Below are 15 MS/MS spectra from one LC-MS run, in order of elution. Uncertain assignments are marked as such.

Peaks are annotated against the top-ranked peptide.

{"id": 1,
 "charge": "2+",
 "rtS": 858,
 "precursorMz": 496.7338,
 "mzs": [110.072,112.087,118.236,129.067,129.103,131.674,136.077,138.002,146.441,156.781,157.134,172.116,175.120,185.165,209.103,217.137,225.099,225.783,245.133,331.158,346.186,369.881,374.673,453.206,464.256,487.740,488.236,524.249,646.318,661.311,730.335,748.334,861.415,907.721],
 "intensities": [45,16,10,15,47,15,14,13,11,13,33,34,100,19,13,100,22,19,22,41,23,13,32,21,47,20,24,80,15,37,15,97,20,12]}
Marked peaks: 175.120 y1; 453.206 y3; 524.249 y4; 661.311 y5; 331.158 y5++; 748.334 y6; 374.673 y6++; 861.415 y7; 245.133 b2; 730.335 y6-H2O; 217.137 a2; 209.103 int(HA); 225.099 int(SH); 110.072 imm(H); 112.087 imm(R-NH3); 136.077 imm(Y)
Possible sequences:
1) MLSHAYDR - very strong, 99%
Modified residues: none | Molecular formula: C42H65N13O13S | Mass error: -1.5 ppm | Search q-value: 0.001

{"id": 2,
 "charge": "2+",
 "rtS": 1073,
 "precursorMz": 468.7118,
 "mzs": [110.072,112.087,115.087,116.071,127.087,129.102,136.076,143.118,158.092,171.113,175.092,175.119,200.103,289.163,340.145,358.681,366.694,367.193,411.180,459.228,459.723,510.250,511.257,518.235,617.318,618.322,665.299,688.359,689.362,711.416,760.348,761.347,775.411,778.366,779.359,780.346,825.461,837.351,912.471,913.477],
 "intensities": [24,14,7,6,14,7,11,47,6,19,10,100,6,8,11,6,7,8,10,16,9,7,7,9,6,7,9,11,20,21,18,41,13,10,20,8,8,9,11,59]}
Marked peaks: 175.119 y1; 289.163 y2; 518.235 y5; 665.299 y6; 837.351 y8; 158.092 y1-NH3; 129.102 a2; 112.087 imm(R-NH3)
Possible sequences:
1) VGDFGGDNR - very strong, 98%
Modified residues: none | Molecular formula: C38H57N13O15 | Mass error: -0.7 ppm | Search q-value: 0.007

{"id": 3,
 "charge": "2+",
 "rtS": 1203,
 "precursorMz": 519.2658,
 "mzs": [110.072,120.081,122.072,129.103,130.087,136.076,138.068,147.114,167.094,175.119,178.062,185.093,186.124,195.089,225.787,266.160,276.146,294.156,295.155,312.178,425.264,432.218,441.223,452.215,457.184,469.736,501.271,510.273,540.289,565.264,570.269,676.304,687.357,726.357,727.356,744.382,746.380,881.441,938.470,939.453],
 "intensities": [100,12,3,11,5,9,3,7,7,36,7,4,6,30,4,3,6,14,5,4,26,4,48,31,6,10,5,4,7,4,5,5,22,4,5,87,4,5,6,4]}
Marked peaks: 175.119 y1; 312.178 y2; 425.264 y3; 540.289 y4; 687.357 y5; 744.382 y6; 881.441 y7; 441.223 y7++; 938.470 y8; 469.736 y8++; 294.156 b3; 726.357 b7; 432.218 b8++; 295.155 y2-NH3; 727.356 y6-NH3; 276.146 b3-H2O; 129.103 a2; 266.160 a3; 167.094 int(GH-CO); 195.089 int(GH); 457.184 int(HGFD); 110.072 imm(H); 120.081 imm(F)
Possible sequences:
1) VGHGFDLHR - very strong, 99%
Modified residues: none | Molecular formula: C46H68N16O12 | Mass error: -3.1 ppm | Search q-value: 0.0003

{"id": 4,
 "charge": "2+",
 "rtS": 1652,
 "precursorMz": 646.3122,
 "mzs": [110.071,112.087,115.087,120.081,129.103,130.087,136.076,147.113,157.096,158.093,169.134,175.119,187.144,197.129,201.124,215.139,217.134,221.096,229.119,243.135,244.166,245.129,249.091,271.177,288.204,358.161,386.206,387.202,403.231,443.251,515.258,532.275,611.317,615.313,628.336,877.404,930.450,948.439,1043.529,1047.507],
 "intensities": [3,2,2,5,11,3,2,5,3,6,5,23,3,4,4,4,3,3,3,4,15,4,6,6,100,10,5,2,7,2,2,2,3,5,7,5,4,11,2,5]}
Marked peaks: 175.119 y1; 877.404 y8; 948.439 y9; 1047.507 y10; 245.129 b2; 158.093 y1-NH3; 515.258 y10-H2O++; 217.134 a2; 112.087 imm(R-NH3); 120.081 imm(F)
Possible sequences:
1) FPVAGSTDDVQR - strong, 90%
Modified residues: none | Molecular formula: C55H86N16O20 | Mass error: -8.2 ppm | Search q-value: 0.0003

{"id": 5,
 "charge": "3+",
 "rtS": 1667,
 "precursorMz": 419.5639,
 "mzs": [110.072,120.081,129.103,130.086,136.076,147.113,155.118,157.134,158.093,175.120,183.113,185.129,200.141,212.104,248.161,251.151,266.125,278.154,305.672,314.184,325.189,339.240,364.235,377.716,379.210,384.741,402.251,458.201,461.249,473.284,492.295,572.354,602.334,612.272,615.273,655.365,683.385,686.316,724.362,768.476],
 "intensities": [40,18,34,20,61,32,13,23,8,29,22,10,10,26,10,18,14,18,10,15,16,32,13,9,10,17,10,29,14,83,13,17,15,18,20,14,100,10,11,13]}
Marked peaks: 147.113 y1; 278.154 y2; 602.334 y5; 364.235 b3; 492.295 b4; 655.365 b5; 129.103 y1-H2O; 130.086 y1-NH3; 325.189 int(PNI); 379.210 int(LHQ); 110.072 imm(H); 136.076 imm(Y)
Possible sequences:
1) LLHQYPNIMK - very strong, 99%
Modified residues: none | Molecular formula: C58H93N15O14S | Mass error: -3.8 ppm | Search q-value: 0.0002

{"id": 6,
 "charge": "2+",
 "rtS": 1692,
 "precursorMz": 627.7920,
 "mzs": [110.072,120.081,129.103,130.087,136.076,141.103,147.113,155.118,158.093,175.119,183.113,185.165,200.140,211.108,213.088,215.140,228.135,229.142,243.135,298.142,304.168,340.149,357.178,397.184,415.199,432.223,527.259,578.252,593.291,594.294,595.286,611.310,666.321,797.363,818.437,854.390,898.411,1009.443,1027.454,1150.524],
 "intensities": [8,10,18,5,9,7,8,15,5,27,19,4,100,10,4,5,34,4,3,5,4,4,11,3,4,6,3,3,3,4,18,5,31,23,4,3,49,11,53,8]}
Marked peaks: 175.119 y1; 432.223 y3; 595.286 y4; 666.321 y5; 797.363 y6; 898.411 y7; 1027.454 y8; 228.135 b2; 357.178 b3; 158.093 y1-NH3; 415.199 y3-NH3; 1009.443 y8-H2O; 211.108 b2-NH3; 340.149 b3-NH3; 200.140 a2; 215.140 int(LE-CO); 243.135 int(LE); 136.076 imm(Y)
Possible sequences:
1) NLETMAYQER - very strong, 99%
Modified residues: none | Molecular formula: C52H83N15O19S | Mass error: -1.3 ppm | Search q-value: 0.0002

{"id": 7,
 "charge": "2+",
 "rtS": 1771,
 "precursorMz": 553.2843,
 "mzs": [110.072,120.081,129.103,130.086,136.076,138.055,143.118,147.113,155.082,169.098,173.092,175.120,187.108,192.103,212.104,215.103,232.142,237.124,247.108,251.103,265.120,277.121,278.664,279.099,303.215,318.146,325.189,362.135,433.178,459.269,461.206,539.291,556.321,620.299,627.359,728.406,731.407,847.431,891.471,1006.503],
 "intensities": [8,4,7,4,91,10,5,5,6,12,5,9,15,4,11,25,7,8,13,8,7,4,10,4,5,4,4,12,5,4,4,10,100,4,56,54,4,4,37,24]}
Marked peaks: 175.120 y1; 232.142 y2; 459.269 y4; 556.321 y5; 278.664 y5++; 627.359 y6; 728.406 y7; 891.471 y8; 1006.503 y9; 215.103 b2; 539.291 y5-NH3; 461.206 b4-H2O; 187.108 a2; 155.082 int(TA-H2O); 169.098 int(AP); 173.092 int(TA); 212.104 int(PN); 237.124 int(YT-CO); 247.108 int(YT-H2O); 251.103 int(DY-CO); 265.120 int(YT); 279.099 int(DY); 325.189 int(PNI); 136.076 imm(Y)
Possible sequences:
1) VDYTAPNIGR - very strong, 99%
Modified residues: none | Molecular formula: C48H76N14O16 | Mass error: -2.1 ppm | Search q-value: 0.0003

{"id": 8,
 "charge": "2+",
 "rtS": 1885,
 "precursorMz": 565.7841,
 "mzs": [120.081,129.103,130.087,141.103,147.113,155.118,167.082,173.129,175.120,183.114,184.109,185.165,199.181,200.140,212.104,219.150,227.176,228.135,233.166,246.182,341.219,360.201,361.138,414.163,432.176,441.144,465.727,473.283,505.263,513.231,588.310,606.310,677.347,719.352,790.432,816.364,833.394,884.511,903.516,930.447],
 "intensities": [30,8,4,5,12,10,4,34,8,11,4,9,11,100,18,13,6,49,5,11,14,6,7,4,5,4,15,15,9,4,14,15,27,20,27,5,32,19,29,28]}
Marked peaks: 175.120 y1; 360.201 y3; 473.283 y4; 588.310 y5; 719.352 y6; 833.394 y7; 930.447 y8; 465.727 y8++; 816.364 y7-NH3; 183.114 b2-H2O; 173.129 a2
Possible sequences:
1) SIPNMDIQGR - very strong, 99%
Modified residues: none | Molecular formula: C46H79N15O16S | Mass error: -1.2 ppm | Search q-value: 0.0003

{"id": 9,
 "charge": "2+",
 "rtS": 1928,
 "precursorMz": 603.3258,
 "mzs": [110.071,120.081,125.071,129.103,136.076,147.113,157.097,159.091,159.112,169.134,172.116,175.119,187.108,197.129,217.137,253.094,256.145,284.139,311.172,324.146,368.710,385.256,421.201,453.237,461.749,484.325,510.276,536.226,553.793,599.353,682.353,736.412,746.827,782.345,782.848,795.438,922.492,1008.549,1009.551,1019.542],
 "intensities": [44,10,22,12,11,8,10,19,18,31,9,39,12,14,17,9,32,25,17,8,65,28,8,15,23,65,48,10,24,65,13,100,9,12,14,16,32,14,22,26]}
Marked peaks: 175.119 y1; 385.256 y3; 484.325 y4; 599.353 y5; 736.412 y6; 368.710 y6++; 922.492 y7; 461.749 y7++; 1019.542 y8; 510.276 y8++; 553.793 y9++; 187.108 b2; 453.237 y7-NH3++; 159.112 a2; 169.134 int(VP-CO); 197.129 int(VP); 253.094 int(HD); 256.145 int(PW-CO); 284.139 int(PW); 324.146 int(WH); 421.201 int(PWH); 536.226 int(PWHD); 110.071 imm(H); 159.091 imm(W)
Possible sequences:
1) VSPWHDVPLR - very strong, 99%
Modified residues: none | Molecular formula: C56H84N16O14 | Mass error: +1.5 ppm | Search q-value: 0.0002

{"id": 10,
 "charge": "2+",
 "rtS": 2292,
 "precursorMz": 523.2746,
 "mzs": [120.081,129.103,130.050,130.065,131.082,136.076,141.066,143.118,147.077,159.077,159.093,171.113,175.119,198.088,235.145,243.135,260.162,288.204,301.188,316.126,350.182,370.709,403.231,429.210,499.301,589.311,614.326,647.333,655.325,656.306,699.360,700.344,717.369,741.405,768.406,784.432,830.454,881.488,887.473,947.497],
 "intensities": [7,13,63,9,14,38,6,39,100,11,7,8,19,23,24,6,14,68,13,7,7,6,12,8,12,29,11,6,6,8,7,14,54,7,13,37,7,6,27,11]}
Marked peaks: 175.119 y1; 288.204 y2; 403.231 y3; 589.311 y4; 717.369 y5; 830.454 y6; 887.473 y7; 159.077 b2; 699.360 y5-H2O; 700.344 y5-NH3; 350.182 y5-H2O++; 141.066 b2-H2O; 198.088 b3-H2O; 131.082 a2; 159.093 imm(W)
Possible sequences:
1) ASGIQWDLR - moderate, 65%
2) ASGLQWDLR - very weak, 35%

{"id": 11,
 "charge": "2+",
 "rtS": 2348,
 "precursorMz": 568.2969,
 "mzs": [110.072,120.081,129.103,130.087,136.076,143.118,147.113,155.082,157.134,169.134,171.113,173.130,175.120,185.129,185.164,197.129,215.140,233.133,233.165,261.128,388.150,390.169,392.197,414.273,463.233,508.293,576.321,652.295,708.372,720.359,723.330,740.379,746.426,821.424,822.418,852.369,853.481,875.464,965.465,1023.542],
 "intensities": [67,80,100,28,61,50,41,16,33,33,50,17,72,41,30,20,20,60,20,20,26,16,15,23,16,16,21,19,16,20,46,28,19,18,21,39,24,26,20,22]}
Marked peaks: 147.113 y1; 392.197 y3; 463.233 y4; 576.321 y5; 746.426 y7; 875.464 y8; 261.128 b2; 390.169 b3; 129.103 y1-H2O; 130.087 y1-NH3; 197.129 b2-CH4SO; 233.133 a2
Possible sequences:
1) M(ox)LEAVLANMK - very strong, 99%
Modified residues: oxidation on M1 | Molecular formula: C48H86N12O15S2 | Mass error: +1.4 ppm | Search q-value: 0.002

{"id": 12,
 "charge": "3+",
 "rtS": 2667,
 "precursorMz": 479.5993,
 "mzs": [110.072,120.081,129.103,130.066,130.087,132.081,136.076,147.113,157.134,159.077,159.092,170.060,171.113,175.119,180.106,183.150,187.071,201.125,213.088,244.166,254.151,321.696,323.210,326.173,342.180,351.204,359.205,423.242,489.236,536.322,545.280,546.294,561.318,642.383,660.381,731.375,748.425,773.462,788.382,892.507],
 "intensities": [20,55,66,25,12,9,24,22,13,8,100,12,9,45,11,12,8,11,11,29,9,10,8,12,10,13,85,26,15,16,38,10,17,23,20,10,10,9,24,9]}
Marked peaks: 175.119 y1; 359.205 y3; 180.106 y3++; 545.280 y4; 788.382 y6; 536.322 b6; 892.507 b9; 342.180 y3-NH3; 254.151 int(PGV); 323.210 int(KPP); 351.204 int(PPGV); 159.092 imm(W)
Possible sequences:
1) GKPPGVLGWWPSR - very strong, 99%
Modified residues: none | Molecular formula: C69H101N19O15 | Mass error: +2.5 ppm | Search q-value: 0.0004

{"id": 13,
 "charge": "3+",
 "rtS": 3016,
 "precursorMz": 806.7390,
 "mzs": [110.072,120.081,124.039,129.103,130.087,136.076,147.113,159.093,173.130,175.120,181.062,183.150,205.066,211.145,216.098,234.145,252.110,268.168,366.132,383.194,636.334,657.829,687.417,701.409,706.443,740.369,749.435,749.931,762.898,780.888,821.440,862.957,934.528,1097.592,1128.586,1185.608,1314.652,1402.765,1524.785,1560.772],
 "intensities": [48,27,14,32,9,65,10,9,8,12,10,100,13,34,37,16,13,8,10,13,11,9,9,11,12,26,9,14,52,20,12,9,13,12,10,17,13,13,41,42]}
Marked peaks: 740.369 y6; 1128.586 y9; 1185.608 y10; 1314.652 y11; 657.829 y11++; 1524.785 y13; 762.898 y13++; 862.957 y15++; 216.098 b2; 366.132 int(SDY); 136.076 imm(Y)
Possible sequences:
1) SQSDYISIPIEGPYKPAAYRY - strong, 90%
Modified residues: none | Molecular formula: C112H164N26O34 | Mass error: +2.0 ppm | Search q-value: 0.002 | From protein: Adenosylhomocysteinase (SAHH, A0A3B6CE80) | Residues: 451-471

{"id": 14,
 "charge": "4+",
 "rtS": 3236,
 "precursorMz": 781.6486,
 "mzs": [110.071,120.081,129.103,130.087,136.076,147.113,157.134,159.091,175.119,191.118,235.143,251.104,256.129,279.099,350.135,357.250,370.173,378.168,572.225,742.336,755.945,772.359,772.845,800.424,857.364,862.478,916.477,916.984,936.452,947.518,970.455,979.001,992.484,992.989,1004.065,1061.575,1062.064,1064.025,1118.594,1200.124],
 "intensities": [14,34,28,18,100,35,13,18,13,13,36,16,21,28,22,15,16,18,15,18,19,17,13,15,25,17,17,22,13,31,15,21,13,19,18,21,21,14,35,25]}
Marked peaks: 147.113 y1; 755.945 y14++; 947.518 y18++; 1004.065 y19++; 1061.575 y20++; 1118.594 y21++; 1200.124 y22++; 800.424 y22+++; 378.168 b3; 129.103 y1-H2O; 130.087 y1-NH3; 235.143 a2; 251.104 int(YD-CO); 279.099 int(YD); 350.135 int(DYA); 136.076 imm(Y)
Possible sequences:
1) VYDYALYNDLGNPDLREDLARPVLGGSK - strong, 90%
Modified residues: none | Molecular formula: C139H215N37O45 | Mass error: -0.6 ppm | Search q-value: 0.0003

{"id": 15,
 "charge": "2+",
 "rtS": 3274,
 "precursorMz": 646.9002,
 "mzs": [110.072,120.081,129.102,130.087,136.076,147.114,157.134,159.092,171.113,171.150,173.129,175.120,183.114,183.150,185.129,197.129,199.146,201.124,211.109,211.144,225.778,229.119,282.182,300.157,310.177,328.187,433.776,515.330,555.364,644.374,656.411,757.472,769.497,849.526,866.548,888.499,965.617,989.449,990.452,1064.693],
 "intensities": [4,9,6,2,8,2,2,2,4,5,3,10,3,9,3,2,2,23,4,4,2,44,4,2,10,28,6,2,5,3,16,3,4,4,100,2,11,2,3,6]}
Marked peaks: 175.120 y1; 555.364 y5; 656.411 y6; 769.497 y7; 866.548 y8; 433.776 y8++; 965.617 y9; 1064.693 y10; 229.119 b2; 328.187 b3; 849.526 y8-NH3; 211.109 b2-H2O; 310.177 b3-H2O; 201.124 a2; 171.150 int(VV-CO); 183.150 int(PI-CO); 197.129 int(VP); 199.146 int(VV); 211.144 int(PI)
Possible sequences:
1) EVVVPITGPLIR - very strong, 99%
Modified residues: none | Molecular formula: C60H105N15O16 | Mass error: -0.4 ppm | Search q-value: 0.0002

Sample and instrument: Taxonomy: Triticum aestivum. GFP-tagged wheat proteins TaRACK1B, TaSGT1 and TaHSP90 were transiently expressed in wheat protoplasts and immunoprecipitated to identify their co-purifying interacting proteins by LC-MS/MS. Each run holds the pull-down of one bait protein. Protease used: trypsin. MS2 fragmentation method: HCD.